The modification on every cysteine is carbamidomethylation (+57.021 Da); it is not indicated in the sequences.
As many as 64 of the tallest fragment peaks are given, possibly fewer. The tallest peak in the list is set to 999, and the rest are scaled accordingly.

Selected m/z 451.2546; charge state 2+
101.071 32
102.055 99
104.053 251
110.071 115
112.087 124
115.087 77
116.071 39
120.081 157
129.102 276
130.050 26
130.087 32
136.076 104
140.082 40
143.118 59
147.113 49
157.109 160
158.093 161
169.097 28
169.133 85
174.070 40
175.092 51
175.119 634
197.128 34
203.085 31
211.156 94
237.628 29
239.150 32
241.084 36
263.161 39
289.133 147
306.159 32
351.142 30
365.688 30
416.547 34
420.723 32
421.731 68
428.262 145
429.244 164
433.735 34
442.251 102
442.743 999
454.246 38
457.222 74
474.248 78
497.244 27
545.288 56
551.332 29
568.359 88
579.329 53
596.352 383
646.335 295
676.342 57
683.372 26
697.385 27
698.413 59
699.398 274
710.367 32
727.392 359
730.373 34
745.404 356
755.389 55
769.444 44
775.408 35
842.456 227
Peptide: RVTAPAMR
Reliability: confident
Other possibilities: none
Theoretical neutral mass: 900.4964 Da
Share of listed intensity explained: 67%
Neutral mass: 900.495 Da
Order not shown by the fragments: none
Peak annotations:
104.053,imm. M
112.087,imm. R-NH3
157.109,y1-H2O
158.093,y1-NH3
169.097,int(AP)
175.092,int(AM-CO)
175.119,y1
203.085,int(AM)
237.628,y4(2+)
239.150,b2-NH3
263.161,b5(2+)
289.133,y2-NH3
306.159,y2
428.262,b4
442.251,prec-H2O(2+)
442.743,prec-NH3(2+)
457.222,y4-NH3
474.248,y4
545.288,y5
568.359,a6
579.329,b6-NH3
596.352,b6
646.335,y6
699.398,a7
710.367,b7-NH3
727.392,b7
745.404,y7

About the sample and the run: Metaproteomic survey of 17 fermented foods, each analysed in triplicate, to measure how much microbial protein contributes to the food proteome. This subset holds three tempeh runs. Experimental condition: material: tempeh; extract: SDS lysate, S-Trap tryptic peptides. Protease for the digest: trypsin. MS2 spectra: HCD, acquired on Orbitrap Exploris 480.